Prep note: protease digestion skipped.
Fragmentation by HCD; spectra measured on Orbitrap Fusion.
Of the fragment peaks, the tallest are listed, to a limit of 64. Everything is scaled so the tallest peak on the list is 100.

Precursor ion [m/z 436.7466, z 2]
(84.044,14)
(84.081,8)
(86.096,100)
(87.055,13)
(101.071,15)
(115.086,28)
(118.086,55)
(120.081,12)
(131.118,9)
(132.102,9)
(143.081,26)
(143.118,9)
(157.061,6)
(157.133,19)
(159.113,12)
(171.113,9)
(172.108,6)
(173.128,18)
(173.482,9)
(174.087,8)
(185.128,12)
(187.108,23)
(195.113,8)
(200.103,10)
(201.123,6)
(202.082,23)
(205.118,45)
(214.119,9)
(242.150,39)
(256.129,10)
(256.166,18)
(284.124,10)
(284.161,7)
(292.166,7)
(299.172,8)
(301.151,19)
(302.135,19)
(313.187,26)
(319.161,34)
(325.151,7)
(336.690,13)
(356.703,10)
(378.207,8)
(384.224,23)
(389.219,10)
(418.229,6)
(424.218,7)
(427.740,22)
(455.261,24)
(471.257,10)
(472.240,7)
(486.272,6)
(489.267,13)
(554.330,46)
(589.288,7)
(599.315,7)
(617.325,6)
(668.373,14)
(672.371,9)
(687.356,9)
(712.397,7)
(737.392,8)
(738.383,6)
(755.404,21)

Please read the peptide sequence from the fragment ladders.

The precursor's neutral mass is 871.479 Da, given m/z 436.7466 and charge 2+.

Reading the y ions from the C-terminus, with water plus a proton (19.018) as the start:
y1 118.086: +99.068 = V
y2 205.118: +87.032 = S
y3 319.161: +114.043 = N
y4 418.229: +99.068 = V
y5 489.267: +71.038 = A
y6 617.325: +128.058 = Q
Remainder from the last y ion to MH+: 255.16 = a gap that could be R + V

b ladder, read from the N-terminal end, beginning with a proton (1.007):
b2 143.081: +142.074 = possibly A + A
b3 256.166: +113.085 = L/I
b4 384.224: +128.058 = Q
b5 455.261: +71.037 = A
b6 554.330: +99.069 = V
b7 668.373: +114.043 = N
b8 755.404: +87.031 = S
Delta mass, final b ion to full peptide (MH+ minus water): 99.07 = V

That gives [gap 142.074]LQAVNSV; these steps do not settle the rest. Each L may be isoleucine.

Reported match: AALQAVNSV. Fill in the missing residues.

AA accounts for the 142.074 gap (calc. 142.074).
Peptide mass: 871.476 Da (calculated).

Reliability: firm
Peaks accounted for: 84.044 [imm. Q-17], 86.096 [imm. L/I], 87.055 [imm. N], 101.071 [imm. Q], 115.086 [a2], 118.086 [y1], 143.081 [b2], 143.118 [int AV-28], 157.133 [int AL-28], 171.113 [int AV], 172.108 [int QA-28], 174.087 [int NS-28], 185.128 [int AL], 187.108 [y2-18], 200.103 [int QA], 202.082 [int NS], 205.118 [y2], 214.119 [int VN], 242.150 [int LQ], 256.166 [b3], 299.172 [int QAV], 301.151 [y3-18], 302.135 [y3-17], 313.187 [int ALQ], 319.161 [y3], 384.224 [b4], 418.229 [y4], 427.740 [precursor-18^2+], 455.261 [b5], 471.257 [y5-18], 472.240 [y5-17], 489.267 [y5], 554.330 [b6], 599.315 [y6-18], 617.325 [y6], 668.373 [b7], 712.397 [y7-18], 737.392 [b8-18], 738.383 [b8-17], 755.404 [b8]